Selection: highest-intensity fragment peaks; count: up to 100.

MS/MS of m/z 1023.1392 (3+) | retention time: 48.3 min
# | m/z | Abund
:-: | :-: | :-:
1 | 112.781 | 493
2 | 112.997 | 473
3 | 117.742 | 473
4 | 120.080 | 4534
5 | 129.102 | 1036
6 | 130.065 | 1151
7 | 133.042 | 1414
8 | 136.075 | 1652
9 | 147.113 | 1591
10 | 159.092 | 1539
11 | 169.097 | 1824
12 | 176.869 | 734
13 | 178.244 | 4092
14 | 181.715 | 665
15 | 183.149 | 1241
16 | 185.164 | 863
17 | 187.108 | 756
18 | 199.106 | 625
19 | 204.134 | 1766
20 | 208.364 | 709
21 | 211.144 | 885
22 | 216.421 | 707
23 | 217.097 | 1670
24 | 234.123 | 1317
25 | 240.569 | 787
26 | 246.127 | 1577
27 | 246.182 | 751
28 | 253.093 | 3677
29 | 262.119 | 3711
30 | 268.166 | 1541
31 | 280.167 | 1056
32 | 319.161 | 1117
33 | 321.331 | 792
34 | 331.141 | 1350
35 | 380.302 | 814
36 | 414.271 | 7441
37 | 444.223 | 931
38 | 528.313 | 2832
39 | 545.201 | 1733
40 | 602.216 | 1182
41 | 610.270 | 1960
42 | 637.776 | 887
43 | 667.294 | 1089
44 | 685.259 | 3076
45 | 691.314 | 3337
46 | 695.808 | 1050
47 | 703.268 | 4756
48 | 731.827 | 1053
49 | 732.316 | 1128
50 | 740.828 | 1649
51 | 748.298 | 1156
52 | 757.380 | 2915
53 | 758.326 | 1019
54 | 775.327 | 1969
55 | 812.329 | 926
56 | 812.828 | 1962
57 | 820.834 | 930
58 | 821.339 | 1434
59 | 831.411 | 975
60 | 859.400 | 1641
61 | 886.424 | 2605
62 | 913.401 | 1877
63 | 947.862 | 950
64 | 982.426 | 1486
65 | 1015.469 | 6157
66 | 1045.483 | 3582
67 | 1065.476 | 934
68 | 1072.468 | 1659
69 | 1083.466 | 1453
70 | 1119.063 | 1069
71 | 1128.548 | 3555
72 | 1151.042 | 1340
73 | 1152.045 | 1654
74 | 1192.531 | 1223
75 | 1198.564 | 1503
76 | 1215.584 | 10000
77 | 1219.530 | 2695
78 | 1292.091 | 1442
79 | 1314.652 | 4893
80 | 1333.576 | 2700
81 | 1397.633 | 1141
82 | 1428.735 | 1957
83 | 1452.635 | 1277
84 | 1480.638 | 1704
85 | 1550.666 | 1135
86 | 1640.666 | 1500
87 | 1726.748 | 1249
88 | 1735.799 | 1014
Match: FNT[Formyl]NGRPAWM[Oxidation]NFC[Carbamidomethyl]IVSLEENDNPAVK - 0.70 / FNT[Formyl]NGRPAW[Oxidation]MNFC[Carbamidomethyl]IVSLEENDNPAVK - 0.10 / something else - 0.20
The peaks do not settle the modification site.
Identified fragments under the best match: {"120.080": "F immonium", "129.102": "y1-H2O", "133.042": "C(cam) immonium", "147.113": "y1", "159.092": "W immonium", "169.097": "int. PA", "187.108": "int. VS", "234.123": "a2", "246.182": "y2", "262.119": "b2", "268.166": "int. PAV", "414.271": "y4", "528.313": "y5", "545.201": "b5-NH3", "610.270": "b10++", "667.294": "b11++", "731.827": "b12-H2O++", "732.316": "b12-NH3++", "740.828": "b12++", "757.380": "y7", "812.329": "b13-NH3++", "820.834": "b13++", "821.339": "b13++ 13C", "859.400": "y15-NH3++", "886.424": "b8", "1015.469": "y9", "1128.548": "y10", "1198.564": "y11-NH3", "1215.584": "y11", "1219.530": "b10", "1314.652": "y12", "1333.576": "b11", "1452.635": "b25-NH3++", "1480.638": "b12", "1640.666": "b13"}

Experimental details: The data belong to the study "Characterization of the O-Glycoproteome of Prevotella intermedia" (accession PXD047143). organism=Prevotella intermedia ATCC 25611 = DSM 20706. For digestion, trypsin was used. Instrument | Orbitrap Fusion Lumos.